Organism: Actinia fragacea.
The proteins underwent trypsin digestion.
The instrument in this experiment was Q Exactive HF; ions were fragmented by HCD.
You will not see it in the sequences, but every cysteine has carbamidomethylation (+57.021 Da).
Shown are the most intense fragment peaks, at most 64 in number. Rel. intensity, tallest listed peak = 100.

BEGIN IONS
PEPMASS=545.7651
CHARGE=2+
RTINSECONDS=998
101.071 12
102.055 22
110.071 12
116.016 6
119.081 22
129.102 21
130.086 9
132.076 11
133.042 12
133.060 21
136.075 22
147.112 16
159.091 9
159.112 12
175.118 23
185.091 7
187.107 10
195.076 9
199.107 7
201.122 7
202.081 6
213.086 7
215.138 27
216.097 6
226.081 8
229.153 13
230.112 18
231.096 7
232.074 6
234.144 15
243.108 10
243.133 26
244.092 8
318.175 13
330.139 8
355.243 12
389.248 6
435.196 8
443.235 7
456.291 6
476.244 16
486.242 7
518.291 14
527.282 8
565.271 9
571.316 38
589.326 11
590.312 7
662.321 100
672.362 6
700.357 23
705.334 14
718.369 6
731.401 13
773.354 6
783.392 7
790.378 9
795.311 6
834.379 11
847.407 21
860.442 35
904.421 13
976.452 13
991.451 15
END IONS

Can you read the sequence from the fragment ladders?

The precursor, m/z 545.7651 with charge state 2+, has neutral mass 1089.516 Da.

y series, C-terminal residue first, counted from water plus a proton (19.018):
y1 175.118: +156.100 = R
y? 565.271: +390.153 = a gap of unknown composition
y? 662.321: +97.050 = P
y? 790.378: +128.057 = Q
y? 904.421: +114.043 = N
y? 991.451: +87.030 = S
The last y ion falls 99.07 short of MH+, which corresponds to V

Reading, N- to C-terminus: VSNQP[390.153]R (unresolved stretches are given as masses).

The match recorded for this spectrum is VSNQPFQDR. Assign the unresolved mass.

FQD weighs 390.154, for the gap of 390.153.
Peptide mass: 1089.520 Da (calculated).

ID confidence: near certain
Peak annotations: 101.071 = Imm-Q, 159.112 = a(2), 175.118 = y(1), 187.107 = b(2), 330.139 = internal SNQ, 565.271 = y(4), 662.321 = y(5), 773.354 = y(6)-NH3, 790.378 = y(6), 904.421 = y(7), 991.451 = y(8)